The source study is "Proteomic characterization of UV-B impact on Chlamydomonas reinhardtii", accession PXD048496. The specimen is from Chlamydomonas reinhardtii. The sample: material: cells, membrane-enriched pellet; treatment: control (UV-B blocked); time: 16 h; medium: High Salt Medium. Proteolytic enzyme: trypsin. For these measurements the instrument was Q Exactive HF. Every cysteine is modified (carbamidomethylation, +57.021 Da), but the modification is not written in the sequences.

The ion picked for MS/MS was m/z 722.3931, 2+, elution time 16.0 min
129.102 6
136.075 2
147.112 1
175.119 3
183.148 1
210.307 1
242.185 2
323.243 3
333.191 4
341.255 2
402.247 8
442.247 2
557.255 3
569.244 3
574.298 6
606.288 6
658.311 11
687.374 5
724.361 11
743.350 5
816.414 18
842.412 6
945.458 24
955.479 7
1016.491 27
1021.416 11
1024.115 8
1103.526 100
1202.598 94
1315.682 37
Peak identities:
175.12  y1
402.25  y3
574.30  y5
687.37  y6
816.41  y7
945.46  y8
1016.49  y9
1103.53  y10
1202.60  y11
1315.68  y12
242.19  b2
341.26  b3
323.24  b3-H2O
Plausible peptides:
1) KLVSAEEIGDVQR (99%)
Intensity explained: 79%; Bonds covered: 10 of 12; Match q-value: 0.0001; Precursor neutral mass: 1442.772 Da